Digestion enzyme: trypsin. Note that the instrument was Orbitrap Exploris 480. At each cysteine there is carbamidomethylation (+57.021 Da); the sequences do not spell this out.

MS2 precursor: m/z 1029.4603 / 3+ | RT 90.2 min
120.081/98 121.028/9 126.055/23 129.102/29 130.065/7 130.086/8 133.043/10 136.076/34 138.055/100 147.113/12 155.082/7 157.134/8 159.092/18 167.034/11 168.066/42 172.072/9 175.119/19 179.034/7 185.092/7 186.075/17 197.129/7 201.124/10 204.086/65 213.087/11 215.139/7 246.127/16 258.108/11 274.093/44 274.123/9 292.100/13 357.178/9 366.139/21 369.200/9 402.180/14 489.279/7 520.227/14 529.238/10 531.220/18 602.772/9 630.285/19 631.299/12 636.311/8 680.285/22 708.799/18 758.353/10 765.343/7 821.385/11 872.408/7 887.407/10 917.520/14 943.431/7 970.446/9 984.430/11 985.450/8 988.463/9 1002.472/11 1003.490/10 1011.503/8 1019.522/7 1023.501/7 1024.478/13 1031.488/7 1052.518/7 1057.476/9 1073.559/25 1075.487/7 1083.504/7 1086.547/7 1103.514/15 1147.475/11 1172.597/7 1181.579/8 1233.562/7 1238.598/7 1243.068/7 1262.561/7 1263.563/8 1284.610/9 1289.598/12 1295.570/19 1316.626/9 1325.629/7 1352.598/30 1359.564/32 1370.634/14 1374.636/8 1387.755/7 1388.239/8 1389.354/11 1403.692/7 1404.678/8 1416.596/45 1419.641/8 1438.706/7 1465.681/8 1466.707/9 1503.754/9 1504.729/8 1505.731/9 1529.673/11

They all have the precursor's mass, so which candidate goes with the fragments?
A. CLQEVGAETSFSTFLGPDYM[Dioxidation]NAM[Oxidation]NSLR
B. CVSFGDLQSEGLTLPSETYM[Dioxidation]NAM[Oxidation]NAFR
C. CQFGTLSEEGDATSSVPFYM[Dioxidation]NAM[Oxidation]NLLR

A. Matched b and y ion counts: 19 for A, 2 for B and 1 for C.

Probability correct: 90%
Explained peaks: y1+ 175.119, y4+ 489.279, y5+ 636.311, y7+ 821.385, y8+ 984.430, y9+ 1147.475, y11+ 1359.564, y11++ 680.285, y12+ 1416.596, y12++ 708.799, y13+ 1529.673, y13++ 765.343, b2+ 274.123, b3+ 402.180, b4+ 531.220, b5+ 630.285, b7+ 758.353, b8+ 887.407, b10+ 1075.487, y11-CH4SO+ 1295.570, y12-CH4SO+ 1352.598, y13-CH4SO+ 1465.681, b9-H2O+ 970.446, b10-H2O+ 1057.476, a1+ 133.043, a2+ 246.127, int. GAE 258.108, int. QEV 357.178, immonium F 120.081, immonium Y 136.076